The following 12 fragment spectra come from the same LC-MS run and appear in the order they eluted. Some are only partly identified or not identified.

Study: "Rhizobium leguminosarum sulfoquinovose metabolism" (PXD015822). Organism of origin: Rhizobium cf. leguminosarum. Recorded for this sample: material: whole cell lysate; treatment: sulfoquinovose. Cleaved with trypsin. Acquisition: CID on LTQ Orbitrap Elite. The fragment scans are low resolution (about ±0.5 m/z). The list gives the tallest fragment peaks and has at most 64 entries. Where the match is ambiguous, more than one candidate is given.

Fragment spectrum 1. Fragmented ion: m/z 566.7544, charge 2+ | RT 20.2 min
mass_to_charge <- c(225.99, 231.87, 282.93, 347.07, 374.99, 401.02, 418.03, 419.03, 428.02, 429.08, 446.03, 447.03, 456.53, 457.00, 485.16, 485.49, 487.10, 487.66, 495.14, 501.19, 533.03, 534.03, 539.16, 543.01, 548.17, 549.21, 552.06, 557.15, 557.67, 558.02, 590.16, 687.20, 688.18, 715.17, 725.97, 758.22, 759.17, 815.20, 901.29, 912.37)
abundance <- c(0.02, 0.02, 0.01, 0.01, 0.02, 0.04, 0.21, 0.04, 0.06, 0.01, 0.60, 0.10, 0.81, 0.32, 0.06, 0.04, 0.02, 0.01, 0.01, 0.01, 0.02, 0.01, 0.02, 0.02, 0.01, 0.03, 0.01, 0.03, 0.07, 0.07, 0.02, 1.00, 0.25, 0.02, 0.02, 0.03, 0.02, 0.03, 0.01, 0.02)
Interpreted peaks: {"y4": 418.03, "y5": 533.03, "y6": 590.16, "y7": 687.20, "y8": 758.22, "y9": 815.20, "y10^2+": 456.53, "y11^2+": 485.16, "b4": 374.99, "b5": 446.03, "b6": 543.01, "b8": 715.17, "y4-NH3": 401.02, "b5-H2O": 428.02, "precursor-H2O^2+": 557.67, "y4 isotope": 419.03, "b5-H2O isotope": 429.08, "b5 isotope": 447.03, "y7 isotope": 688.18, "y8 isotope": 759.17}
Call: YGPGAPGN(deam)GEGR
Certainty: 98%

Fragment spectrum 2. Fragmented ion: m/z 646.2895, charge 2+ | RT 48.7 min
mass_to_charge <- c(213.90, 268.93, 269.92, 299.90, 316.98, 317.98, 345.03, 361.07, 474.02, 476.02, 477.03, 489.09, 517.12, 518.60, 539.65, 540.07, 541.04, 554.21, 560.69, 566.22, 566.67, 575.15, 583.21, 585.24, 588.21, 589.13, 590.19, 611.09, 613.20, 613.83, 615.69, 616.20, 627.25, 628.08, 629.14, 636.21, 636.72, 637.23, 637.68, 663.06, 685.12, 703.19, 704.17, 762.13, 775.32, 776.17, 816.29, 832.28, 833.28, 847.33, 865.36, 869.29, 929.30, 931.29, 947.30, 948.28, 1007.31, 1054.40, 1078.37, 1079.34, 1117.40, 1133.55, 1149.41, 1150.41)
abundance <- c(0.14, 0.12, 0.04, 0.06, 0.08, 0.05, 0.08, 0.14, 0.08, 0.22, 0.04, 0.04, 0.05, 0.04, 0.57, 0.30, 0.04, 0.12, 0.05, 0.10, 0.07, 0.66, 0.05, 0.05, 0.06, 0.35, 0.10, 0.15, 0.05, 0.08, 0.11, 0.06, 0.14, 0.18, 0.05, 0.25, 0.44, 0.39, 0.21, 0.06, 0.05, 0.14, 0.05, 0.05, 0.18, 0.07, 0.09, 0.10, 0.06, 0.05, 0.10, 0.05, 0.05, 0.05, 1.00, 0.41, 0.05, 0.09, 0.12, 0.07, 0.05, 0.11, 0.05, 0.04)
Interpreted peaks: {"y3": 361.07, "y4": 476.02, "y5": 589.13, "y6": 775.32, "y7": 832.28, "y8": 947.30, "y8^2+": 474.02, "y9": 1078.37, "y9^2+": 539.65, "y10": 1149.41, "y10^2+": 575.15, "b3": 213.90, "b4": 345.03, "b6": 517.12, "b7": 703.19, "b8": 816.29, "b9": 931.29, "b11": 1117.40, "y8-H2O": 929.30, "y10-H2O^2+": 566.22, "b7-H2O": 685.12, "a4": 316.98, "a6": 489.09, "precursor-H2O^2+": 637.23, "y4 isotope": 477.03, "y5 isotope": 590.19, "b7 isotope": 704.17, "y6 isotope": 776.17, "y7 isotope": 833.28, "y8 isotope": 948.28, "y9 isotope": 1079.34}
Call: AAAMN(deam)GWIDGER
Certainty: 98%

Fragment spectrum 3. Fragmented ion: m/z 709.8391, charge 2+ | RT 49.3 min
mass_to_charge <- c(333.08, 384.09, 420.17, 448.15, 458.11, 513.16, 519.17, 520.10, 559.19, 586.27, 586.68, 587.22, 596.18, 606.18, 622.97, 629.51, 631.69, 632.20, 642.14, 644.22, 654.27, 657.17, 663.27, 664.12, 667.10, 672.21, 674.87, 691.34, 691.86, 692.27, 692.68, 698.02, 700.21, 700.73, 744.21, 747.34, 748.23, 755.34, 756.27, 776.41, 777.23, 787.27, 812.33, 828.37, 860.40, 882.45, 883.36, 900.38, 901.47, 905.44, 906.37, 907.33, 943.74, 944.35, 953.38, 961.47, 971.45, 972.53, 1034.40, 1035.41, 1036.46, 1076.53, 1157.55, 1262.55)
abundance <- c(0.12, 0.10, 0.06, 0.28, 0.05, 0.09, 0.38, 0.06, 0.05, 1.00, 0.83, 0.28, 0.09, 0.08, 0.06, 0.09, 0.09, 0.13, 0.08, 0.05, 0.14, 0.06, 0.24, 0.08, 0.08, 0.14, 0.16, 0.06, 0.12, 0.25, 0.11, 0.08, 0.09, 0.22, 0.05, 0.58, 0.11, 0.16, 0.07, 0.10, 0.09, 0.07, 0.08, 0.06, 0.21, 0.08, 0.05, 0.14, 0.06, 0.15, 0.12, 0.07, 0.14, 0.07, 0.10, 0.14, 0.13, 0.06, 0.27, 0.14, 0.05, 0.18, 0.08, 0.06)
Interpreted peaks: {"y3": 420.17, "y4": 606.18, "y5": 663.27, "y6": 776.41, "y7": 905.44, "y8": 1034.40, "y9^2+": 586.27, "b3": 384.09, "b4": 513.16, "b5": 642.14, "b6": 755.34, "b7": 812.33, "precursor-H2O^2+": 700.21, "y5 isotope": 664.12, "b6 isotope": 756.27, "y8 isotope": 1035.41}
Call: FVHEELGWNMR selected as M+1
Certainty: 99%

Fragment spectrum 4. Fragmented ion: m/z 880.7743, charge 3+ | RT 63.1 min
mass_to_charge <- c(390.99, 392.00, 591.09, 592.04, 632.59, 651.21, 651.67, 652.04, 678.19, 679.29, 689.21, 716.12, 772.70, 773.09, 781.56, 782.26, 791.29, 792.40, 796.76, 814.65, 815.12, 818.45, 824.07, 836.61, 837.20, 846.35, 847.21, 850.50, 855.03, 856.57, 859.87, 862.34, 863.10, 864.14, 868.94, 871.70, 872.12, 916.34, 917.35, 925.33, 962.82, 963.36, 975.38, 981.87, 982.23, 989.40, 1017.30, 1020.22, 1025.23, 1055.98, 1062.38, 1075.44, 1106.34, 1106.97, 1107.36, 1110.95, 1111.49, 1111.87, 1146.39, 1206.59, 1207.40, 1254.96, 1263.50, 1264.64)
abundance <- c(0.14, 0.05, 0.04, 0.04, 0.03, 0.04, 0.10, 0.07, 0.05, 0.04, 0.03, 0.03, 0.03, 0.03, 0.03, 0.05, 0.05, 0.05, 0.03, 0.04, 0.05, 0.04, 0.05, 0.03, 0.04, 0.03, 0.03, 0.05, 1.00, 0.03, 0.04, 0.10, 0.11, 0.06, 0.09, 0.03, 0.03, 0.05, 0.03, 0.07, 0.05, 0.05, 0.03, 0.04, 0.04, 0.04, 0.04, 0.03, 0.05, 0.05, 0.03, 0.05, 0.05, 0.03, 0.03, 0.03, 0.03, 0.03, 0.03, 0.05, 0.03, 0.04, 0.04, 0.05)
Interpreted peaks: {"y7": 678.19, "y8": 791.29, "y9": 862.34, "y10": 975.38, "y11": 1062.38, "y14": 1263.50, "y23^2+": 1055.98, "b7": 716.12, "b13": 1264.64, "b24^2+": 1111.49, "b10-H2O": 989.40}
Call: MPSLTADGPHAAN(deam)LGGSSLAISATSANK
Certainty: 45%
Runners-up: MPSLTADGPHAANLGGSSLAISATSANK selected as M+1, 35%; MPSLTADGPHAANLGGSSLAISATSAN(deam)K, 5%
The 1 Da shift has two readings: isotope or deamidation.

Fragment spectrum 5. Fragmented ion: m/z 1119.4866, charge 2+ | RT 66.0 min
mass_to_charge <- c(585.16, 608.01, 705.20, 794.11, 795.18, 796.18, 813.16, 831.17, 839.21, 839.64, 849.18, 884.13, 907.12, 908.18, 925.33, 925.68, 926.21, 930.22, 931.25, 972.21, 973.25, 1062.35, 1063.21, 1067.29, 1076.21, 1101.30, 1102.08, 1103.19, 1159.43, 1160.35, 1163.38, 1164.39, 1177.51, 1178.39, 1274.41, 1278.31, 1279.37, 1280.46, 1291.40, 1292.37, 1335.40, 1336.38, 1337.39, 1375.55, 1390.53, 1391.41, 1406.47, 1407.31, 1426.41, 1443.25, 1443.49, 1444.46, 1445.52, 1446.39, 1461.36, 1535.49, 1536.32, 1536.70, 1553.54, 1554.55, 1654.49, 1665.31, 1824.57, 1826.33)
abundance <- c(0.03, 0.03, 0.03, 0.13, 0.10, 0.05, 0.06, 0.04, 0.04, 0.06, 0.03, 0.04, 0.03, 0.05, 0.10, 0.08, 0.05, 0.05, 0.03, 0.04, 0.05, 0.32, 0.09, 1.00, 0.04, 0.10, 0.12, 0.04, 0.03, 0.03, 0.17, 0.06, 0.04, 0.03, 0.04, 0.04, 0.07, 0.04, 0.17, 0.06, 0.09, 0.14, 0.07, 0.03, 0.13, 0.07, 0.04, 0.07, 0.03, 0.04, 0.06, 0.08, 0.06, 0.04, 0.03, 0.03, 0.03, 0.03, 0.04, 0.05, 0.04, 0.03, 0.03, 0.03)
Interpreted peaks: {"y4": 608.01, "y6": 794.11, "y7": 907.12, "y10": 1278.31, "y11": 1335.40, "y12": 1406.47, "y13": 1535.49, "y15": 1824.57, "y18^2+": 1062.35, "b7": 831.17, "b13": 1443.49, "b7-H2O": 813.16, "b13-NH3": 1426.41, "b10-H2O or y9-NH3": 1101.30, "y13 isotope": 1536.32}
Call: LVTVC(cam)EEAGC(cam)PNIGEC(cam)WDK selected as M+1
Certainty: 99%

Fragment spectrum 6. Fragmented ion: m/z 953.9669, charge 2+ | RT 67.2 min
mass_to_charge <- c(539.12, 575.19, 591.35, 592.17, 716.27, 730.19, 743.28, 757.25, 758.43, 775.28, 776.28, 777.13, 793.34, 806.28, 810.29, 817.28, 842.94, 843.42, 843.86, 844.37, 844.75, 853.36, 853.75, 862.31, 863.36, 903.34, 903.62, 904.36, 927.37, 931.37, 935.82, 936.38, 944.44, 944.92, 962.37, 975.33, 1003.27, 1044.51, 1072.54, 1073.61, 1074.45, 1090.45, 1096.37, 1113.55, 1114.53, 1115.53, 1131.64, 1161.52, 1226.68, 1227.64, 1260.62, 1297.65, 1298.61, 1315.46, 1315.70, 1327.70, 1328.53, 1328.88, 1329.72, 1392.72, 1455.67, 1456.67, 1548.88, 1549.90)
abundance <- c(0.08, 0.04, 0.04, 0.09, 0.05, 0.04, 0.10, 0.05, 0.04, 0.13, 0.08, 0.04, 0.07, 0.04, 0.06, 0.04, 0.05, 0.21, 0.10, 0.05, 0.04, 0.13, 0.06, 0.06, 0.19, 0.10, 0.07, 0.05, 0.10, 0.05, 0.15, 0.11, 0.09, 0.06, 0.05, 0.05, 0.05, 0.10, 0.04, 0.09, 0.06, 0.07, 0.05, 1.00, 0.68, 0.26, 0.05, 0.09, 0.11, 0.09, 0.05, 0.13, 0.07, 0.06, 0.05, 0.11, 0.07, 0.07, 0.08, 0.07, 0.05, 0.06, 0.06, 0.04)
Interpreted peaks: {"y4": 539.12, "y6": 743.28, "y7": 903.34, "y9": 1113.55, "y10": 1226.68, "y11": 1327.70, "y12": 1455.67, "y14^2+": 853.36, "b7": 793.34, "b9": 1003.27, "b7-H2O": 775.28, "precursor-H2O^2+": 944.44, "y9 isotope": 1114.53, "y10 isotope": 1227.64, "y11 isotope": 1328.53}
Call: AESYQTLPLC(cam)GFHLNR selected as M+1
Certainty: 99%

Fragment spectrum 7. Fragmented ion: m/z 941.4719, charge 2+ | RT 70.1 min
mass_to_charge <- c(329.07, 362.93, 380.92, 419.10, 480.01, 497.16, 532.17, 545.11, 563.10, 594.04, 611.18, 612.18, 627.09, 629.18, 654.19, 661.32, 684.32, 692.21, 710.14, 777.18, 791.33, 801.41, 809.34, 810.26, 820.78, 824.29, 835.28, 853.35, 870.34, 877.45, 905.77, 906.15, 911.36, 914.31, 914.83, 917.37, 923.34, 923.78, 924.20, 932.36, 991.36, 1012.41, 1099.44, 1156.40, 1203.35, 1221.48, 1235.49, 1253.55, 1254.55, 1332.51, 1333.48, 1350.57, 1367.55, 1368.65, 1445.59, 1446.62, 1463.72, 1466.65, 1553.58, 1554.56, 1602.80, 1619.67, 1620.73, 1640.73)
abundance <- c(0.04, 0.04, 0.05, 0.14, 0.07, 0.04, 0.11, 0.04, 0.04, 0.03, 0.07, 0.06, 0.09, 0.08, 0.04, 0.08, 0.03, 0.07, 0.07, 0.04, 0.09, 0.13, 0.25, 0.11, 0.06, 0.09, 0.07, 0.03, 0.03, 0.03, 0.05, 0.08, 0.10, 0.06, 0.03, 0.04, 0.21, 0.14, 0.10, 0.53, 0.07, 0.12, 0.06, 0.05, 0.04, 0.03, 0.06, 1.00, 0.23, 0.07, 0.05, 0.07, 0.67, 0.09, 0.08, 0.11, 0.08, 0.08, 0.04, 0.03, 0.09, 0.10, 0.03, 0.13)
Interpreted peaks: {"y3": 419.10, "y4": 532.17, "y5": 661.32, "y6": 824.29, "y7": 911.36, "y8": 1012.41, "y9": 1099.44, "y10": 1156.40, "y11": 1253.55, "y11^2+": 627.09, "y12": 1367.55, "y12^2+": 684.32, "y13": 1466.65, "y14": 1553.58, "y15": 1640.73, "y15^2+": 820.78, "y16^2+": 877.45, "b3": 329.07, "b6": 629.18, "b9": 870.34, "b12": 1221.48, "b14": 1463.72, "b15": 1619.67, "y11-H2O": 1235.49, "b5-H2O": 497.16, "b6-H2O": 611.18, "b9-NH3": 853.35, "b13-H2O": 1332.51, "b14-H2O": 1445.59, "b14-NH3": 1446.62, "b15-NH3": 1602.80, "b15-H2O^2+": 801.41, "precursor-H2O^2+": 932.36, "y11 isotope": 1254.55, "y12 isotope": 1368.65, "y14 isotope": 1554.56, "b15 isotope": 1620.73}
Call: QLSSVNPGSTSYEIRPF
Certainty: 99%

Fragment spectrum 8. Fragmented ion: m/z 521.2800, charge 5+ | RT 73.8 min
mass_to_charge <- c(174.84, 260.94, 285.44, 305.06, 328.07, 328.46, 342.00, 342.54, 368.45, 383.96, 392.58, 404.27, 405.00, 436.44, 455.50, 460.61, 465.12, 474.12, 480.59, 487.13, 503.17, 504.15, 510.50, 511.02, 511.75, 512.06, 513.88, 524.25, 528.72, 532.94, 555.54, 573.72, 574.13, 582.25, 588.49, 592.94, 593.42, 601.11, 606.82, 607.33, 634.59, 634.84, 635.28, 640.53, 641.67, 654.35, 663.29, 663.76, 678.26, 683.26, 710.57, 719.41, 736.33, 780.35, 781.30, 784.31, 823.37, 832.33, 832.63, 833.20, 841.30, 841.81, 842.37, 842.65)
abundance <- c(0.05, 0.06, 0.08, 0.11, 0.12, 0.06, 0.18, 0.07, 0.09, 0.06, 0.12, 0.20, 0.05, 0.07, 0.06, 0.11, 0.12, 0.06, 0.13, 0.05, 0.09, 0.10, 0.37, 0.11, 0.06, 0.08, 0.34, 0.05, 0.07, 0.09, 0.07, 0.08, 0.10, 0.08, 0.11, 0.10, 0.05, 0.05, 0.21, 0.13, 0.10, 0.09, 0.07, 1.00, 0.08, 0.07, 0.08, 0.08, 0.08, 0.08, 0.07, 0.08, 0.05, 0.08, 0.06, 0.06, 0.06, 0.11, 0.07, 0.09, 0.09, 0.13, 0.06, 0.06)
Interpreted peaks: {"y6": 736.33, "y7^2+": 404.27, "y16^3+": 606.82, "y17^3+": 640.53, "b6": 683.26, "b12^2+": 663.76, "b13^3+": 480.59, "b15^2+": 841.81, "y6-NH3": 719.41}
Call: SKQEPLTVFHSALENIAPHVEVR selected as M+1
Certainty: 85%
Runners-up: SKQEPLTVFHSALEN(deam)IAPHVEVR, 10%
The 1 Da shift has two readings: isotope or deamidation.

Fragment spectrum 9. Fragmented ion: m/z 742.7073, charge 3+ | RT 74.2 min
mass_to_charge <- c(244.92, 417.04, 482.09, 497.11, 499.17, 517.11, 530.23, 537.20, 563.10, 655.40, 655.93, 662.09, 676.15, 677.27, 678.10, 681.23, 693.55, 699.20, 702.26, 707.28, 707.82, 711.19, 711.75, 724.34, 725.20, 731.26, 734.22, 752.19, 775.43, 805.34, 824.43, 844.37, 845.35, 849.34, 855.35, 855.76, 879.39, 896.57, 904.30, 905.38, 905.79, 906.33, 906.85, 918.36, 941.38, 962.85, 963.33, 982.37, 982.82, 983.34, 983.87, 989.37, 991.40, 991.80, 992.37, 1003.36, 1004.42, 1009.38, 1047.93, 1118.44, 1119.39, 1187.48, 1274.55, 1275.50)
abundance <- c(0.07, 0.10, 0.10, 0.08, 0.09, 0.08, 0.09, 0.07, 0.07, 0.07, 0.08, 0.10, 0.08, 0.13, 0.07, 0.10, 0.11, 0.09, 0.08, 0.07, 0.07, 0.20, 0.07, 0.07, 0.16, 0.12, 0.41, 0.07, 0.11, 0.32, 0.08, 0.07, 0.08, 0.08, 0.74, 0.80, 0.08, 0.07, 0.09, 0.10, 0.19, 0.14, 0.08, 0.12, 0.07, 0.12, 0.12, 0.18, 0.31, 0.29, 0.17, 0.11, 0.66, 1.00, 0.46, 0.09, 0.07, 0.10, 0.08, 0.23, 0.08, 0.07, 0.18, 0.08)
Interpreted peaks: {"y9^2+": 537.20, "y10": 1187.48, "y11^2+": 676.15, "y14^2+": 855.76, "y15^2+": 905.79, "y16^2+": 963.33, "y17^2+": 991.80, "y18^2+": 1047.93, "y18^3+": 699.20, "b5": 517.11, "y8-NH3": 941.38, "b5-H2O": 499.17, "y7 or b15^2+": 845.35}
Call: MIGNTPVYYNN(deam)IGYSHLLR
Certainty: 65%
Runners-up: MIGNTPVYYN(deam)NIGYSHLLR, 30%
The peaks do not settle the modification site.

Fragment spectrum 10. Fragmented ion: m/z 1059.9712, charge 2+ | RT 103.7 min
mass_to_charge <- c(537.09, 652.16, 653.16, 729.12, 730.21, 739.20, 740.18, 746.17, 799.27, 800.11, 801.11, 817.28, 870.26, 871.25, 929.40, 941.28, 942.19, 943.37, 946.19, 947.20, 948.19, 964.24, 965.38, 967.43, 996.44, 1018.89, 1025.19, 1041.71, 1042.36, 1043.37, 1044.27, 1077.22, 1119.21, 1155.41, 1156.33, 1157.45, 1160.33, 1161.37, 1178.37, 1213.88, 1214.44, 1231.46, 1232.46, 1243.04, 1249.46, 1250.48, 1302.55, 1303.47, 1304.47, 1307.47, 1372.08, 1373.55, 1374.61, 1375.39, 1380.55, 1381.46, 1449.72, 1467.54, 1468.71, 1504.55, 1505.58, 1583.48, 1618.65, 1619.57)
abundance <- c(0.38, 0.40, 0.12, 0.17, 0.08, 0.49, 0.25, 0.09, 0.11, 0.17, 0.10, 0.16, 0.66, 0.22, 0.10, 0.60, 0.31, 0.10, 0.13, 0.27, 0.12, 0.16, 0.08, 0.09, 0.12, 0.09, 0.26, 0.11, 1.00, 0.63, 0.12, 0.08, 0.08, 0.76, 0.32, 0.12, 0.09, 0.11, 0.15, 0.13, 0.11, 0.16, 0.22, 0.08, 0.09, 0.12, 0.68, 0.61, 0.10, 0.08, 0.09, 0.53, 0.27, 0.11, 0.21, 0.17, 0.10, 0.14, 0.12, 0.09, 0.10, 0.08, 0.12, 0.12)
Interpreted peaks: {"y5": 537.09, "y6": 652.16, "y7": 739.20, "y8": 870.26, "y9": 941.28, "y10": 1042.36, "y11": 1155.41, "y12": 1302.55, "y13": 1373.55, "y14": 1504.55, "y15": 1618.65, "b7": 746.17, "b8": 817.28, "b9": 964.24, "b10": 1077.22, "b11": 1178.37, "b12": 1249.46, "b13": 1380.55, "b14": 1467.54, "b7-NH3": 729.12, "b8-H2O": 799.27, "b8-NH3": 800.11, "b9-H2O": 946.19, "b9-NH3": 947.20, "b11-H2O": 1160.33, "b11-NH3": 1161.37, "b12-H2O": 1231.46, "b12-NH3": 1232.46, "y6 isotope": 653.16, "b7-NH3 isotope": 730.21, "y7 isotope": 740.18, "b8-NH3 isotope": 801.11, "y8 isotope": 871.25, "y9 isotope": 942.19, "b9-NH3 isotope": 948.19, "b9 isotope": 965.38, "y10 isotope": 1043.37, "y11 isotope": 1156.33, "y12 isotope": 1303.47, "y13 isotope": 1374.61, "b13 isotope": 1381.46, "b14 isotope": 1468.71, "y14 isotope": 1505.58, "y15 isotope": 1619.57}
Call: AGWGENMAFLTAMSN(deam)SFGAR
Certainty: 95%

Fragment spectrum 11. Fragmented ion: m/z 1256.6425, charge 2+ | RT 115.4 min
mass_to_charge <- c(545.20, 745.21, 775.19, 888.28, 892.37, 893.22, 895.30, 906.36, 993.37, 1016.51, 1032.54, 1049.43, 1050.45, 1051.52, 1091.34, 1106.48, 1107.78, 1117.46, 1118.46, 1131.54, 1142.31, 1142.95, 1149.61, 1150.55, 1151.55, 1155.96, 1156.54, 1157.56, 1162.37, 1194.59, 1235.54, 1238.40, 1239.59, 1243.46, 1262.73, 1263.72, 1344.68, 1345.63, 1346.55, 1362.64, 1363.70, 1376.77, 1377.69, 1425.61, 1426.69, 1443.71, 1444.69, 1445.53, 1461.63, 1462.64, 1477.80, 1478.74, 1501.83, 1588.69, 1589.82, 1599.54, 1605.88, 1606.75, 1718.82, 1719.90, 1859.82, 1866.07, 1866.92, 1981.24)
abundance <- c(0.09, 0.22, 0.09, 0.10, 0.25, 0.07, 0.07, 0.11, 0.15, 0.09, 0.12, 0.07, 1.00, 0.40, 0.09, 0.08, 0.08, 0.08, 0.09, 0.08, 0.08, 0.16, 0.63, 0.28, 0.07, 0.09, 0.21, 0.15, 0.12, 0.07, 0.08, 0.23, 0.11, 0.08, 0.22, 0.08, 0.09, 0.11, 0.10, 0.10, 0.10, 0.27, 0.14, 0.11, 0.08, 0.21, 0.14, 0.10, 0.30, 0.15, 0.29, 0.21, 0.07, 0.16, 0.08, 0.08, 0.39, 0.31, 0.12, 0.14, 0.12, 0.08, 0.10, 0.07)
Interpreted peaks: {"y5": 545.20, "y7": 745.21, "y8": 892.37, "y9": 993.37, "y10": 1050.45, "y11": 1149.61, "y12": 1262.73, "y13": 1376.77, "y14": 1477.80, "y15": 1605.88, "y16": 1718.82, "y17": 1866.07, "y18": 1981.24, "y22^2+": 1155.96, "b9": 906.36, "b13": 1362.64, "b14": 1461.63, "y10-H2O": 1032.54, "y11-H2O": 1131.54, "y15-NH3": 1588.69, "b8-H2O": 775.19, "b9-H2O": 888.28, "b10-H2O": 1016.51, "b11-H2O": 1117.46, "b11-NH3": 1118.46, "b13-H2O": 1344.68, "b13-NH3": 1345.63, "b14-H2O": 1443.71, "b15-NH3": 1501.83, "y8 isotope": 893.22, "y10 isotope": 1051.52, "y11 isotope": 1150.55, "y12 isotope": 1263.72, "b13-NH3 isotope": 1346.55, "b13 isotope": 1363.70, "y13 isotope": 1377.69, "b14 isotope": 1462.64, "y14 isotope": 1478.74, "y15-NH3 isotope": 1589.82, "y15 isotope": 1606.75, "y16 isotope": 1719.90, "y17 isotope": 1866.92}
Call: SISGADDFIQTNIVGTFSLLDAAR selected as M+1
Certainty: 95%

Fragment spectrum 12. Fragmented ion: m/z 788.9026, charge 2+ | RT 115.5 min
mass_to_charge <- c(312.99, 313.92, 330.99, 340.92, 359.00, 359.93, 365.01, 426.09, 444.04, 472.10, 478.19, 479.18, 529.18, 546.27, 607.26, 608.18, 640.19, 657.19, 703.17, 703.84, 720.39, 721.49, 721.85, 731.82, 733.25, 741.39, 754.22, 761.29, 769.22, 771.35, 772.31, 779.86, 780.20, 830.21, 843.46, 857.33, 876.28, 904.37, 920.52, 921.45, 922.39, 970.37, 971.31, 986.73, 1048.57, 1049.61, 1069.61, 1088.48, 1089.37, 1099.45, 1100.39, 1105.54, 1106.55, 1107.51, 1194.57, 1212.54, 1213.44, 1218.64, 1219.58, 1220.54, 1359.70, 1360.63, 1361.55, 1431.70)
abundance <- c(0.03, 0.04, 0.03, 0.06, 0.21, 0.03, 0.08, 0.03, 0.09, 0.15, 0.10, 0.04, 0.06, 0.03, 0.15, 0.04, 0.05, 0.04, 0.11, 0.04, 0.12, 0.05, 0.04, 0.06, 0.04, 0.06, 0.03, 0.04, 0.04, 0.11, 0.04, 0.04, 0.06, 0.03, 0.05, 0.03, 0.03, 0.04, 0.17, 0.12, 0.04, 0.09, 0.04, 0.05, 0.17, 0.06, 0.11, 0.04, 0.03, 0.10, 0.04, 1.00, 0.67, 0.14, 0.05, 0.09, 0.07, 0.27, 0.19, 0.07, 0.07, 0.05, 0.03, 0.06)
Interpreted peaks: {"y3": 365.01, "y4": 478.19, "y5": 607.26, "y6": 720.39, "y8": 920.52, "y9": 1048.57, "y10": 1105.54, "y11": 1218.64, "y12^2+": 703.17, "b3": 359.00, "b4": 472.10, "b5": 529.18, "b6": 657.19, "b8": 857.33, "b9": 970.37, "b10": 1099.45, "b11": 1212.54, "b12": 1359.70, "y10-NH3": 1088.48, "b6-NH3": 640.19, "b7-NH3": 769.22, "b11-H2O": 1194.57, "a3": 330.99, "a4": 444.04, "precursor-H2O^2+": 779.86, "b3 isotope": 359.93, "y4 isotope": 479.18, "y5 isotope": 608.18, "y6 isotope": 721.49, "y8 isotope": 921.45, "b9 isotope": 971.31, "y9 isotope": 1049.61, "y10-NH3 isotope": 1089.37, "b10 isotope": 1100.39, "y10 isotope": 1106.55, "b11 isotope": 1213.44, "y11 isotope": 1219.58, "b12 isotope": 1360.63}
Call: N(deam)GWIGQEALELFAK
Certainty: 90%